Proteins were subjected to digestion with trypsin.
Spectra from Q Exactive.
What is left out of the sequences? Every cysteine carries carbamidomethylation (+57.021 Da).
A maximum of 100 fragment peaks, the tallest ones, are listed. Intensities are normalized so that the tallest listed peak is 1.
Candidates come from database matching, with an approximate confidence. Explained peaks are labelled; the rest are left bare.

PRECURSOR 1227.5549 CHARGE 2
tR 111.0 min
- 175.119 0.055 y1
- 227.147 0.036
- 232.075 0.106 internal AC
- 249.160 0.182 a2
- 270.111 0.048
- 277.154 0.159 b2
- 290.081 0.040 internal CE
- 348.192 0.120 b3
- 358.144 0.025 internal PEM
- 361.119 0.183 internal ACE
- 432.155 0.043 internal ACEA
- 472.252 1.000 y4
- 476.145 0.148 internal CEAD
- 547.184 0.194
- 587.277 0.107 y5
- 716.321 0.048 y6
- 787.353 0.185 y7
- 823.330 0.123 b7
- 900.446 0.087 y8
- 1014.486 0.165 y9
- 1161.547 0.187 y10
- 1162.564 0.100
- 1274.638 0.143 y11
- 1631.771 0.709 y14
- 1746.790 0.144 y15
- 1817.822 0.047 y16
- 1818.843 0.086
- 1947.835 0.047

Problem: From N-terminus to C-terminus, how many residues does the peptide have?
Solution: Residue count: 21.

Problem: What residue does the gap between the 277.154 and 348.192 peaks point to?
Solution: The gap equals 71.038 and corresponds to alanine (A), which has a residue mass of 71.037.

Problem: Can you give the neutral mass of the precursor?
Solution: It is 2453.095 Da, since (m/z − 1.00728) × 2 gives that value.

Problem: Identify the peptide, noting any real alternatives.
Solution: YIACEADPEMLFNLAEDPAER - 0.99

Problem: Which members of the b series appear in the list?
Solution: b2, b3 and b7.

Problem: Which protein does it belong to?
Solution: Sulfatase (Pden_2286, A1B4D3), residues 391 to 411.